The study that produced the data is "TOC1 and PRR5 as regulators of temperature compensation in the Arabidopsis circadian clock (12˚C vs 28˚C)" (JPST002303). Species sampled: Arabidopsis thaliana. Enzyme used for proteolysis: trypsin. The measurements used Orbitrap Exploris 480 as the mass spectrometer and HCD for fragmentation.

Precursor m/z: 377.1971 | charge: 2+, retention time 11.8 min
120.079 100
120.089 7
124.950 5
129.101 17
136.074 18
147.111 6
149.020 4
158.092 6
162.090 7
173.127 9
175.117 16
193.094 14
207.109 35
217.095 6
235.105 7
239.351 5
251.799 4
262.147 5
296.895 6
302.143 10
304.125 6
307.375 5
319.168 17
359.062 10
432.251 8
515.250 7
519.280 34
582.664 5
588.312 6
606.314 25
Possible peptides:
1) FSSIGSR (prob. 0.99)
PTMs: none
Elemental formula: C32H52N10O11
Theoretical neutral mass: 752.3817 Da
Precursor mass error: -2.7 ppm
Backbone bonds with an ion: 6 of 6
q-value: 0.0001
Neutral mass: 752.380 Da
Residues whose order the peaks leave open: none
Explained peaks: 175.117 y1; 262.147 y2; 319.168 y3; 432.251 y4; 519.280 y5; 606.314 y6; 235.105 b2; 158.092 y1-NH3; 302.143 y3-NH3; 217.095 b2-H2O; 304.125 b3-H2O; 207.109 a2; 120.079 imm(F)